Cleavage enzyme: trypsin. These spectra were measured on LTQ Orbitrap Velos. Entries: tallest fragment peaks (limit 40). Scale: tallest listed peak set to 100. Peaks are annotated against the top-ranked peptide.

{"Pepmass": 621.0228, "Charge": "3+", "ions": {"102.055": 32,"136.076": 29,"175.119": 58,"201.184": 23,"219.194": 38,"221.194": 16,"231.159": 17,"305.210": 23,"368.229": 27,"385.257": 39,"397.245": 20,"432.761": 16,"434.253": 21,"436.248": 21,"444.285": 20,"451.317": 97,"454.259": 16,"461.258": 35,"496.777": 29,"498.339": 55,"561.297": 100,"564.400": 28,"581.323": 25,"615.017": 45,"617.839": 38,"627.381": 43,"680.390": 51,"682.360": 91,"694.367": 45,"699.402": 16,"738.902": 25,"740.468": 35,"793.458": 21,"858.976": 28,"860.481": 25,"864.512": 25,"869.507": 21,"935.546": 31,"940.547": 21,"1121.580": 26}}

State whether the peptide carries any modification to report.
Yes. To be listed: an iTRAQ 8-plex tag on the N-terminus.

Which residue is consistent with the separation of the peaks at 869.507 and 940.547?
The gap equals 71.040 and corresponds to alanine (A), which has a residue mass of 71.037.

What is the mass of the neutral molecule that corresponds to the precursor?
Multiplying (m/z − 1.00728) by 3 gives a neutral mass of 1860.047 Da.

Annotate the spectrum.
y1	175.119
y3	385.257
y4	498.339
y5	627.381
y6	740.468
y7	869.507
y8	940.547
b1++	231.159
b5++	461.258
b6++	496.777
b7	1121.580
b7++	561.297
b8++	617.839
b9++	682.360
b10++	738.902
y3-NH3	368.229
prec-H2O+++	615.017
imm. E	102.055
cleaved tag	305.210

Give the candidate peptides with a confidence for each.
  (+304.21)-RPFSEAELELPLR | near certain

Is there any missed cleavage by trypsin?
None were missed.

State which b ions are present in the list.
b1, b5, b6, b7, b8, b9 and b10.

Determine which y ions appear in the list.
y1, y3, y4, y5, y6, y7 and y8.

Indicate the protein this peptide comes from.
Cation efflux protein transmembrane domain-containing protein (PHATRDRAFT_49057, B7G9C8), residues 92 to 104.